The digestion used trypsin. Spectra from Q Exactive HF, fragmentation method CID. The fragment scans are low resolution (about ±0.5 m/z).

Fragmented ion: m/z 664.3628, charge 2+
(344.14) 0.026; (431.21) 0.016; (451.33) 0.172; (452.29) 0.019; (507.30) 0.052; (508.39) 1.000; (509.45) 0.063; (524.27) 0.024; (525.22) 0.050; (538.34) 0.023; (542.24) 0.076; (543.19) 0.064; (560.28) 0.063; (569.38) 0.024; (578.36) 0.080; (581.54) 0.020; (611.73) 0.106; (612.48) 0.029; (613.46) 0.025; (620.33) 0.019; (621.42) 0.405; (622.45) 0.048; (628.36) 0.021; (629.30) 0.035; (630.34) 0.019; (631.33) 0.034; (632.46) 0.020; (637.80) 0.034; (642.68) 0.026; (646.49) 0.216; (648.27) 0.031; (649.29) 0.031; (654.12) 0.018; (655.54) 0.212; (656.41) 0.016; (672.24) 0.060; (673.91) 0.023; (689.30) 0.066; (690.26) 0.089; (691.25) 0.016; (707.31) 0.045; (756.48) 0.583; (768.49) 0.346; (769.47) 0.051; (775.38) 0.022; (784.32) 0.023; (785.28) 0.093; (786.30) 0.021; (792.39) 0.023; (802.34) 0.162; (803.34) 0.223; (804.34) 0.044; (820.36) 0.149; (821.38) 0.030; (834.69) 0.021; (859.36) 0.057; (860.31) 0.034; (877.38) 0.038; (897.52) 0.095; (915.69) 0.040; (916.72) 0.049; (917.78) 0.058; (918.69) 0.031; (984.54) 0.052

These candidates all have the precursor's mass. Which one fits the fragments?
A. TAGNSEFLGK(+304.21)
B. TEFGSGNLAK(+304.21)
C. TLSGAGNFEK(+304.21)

Select A (TAGNSEFLGK(+304.21)). The matched b and y ions number 14 for A, 3 for B and 3 for C.

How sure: high, 99%
Matched peaks: 451.33 = y(1) | 508.39 = y(2) | 621.42 = y(3) | 768.49 = y(4) | 897.52 = y(5) | 984.54 = y(6) | 578.36 = y(8)(2+) | 344.14 = b(4) | 431.21 = b(5) | 560.28 = b(6) | 707.31 = b(7) | 820.36 = b(8) | 877.38 = b(9) | 542.24 = b(6)-H2O | 689.30 = b(7)-H2O | 690.26 = b(7)-NH3 | 802.34 = b(8)-H2O | 803.34 = b(8)-NH3 | 859.36 = b(9)-H2O | 792.39 = a(8) | 655.54 = prec-H2O(2+) | 452.29 = y(1) M+1 | 509.45 = y(2) M+1 | 622.45 = y(3) M+1 | 691.25 = b(7)-NH3 M+1 | 769.47 = y(4) M+1 | 804.34 = b(8)-NH3 M+1 | 821.38 = b(8) M+1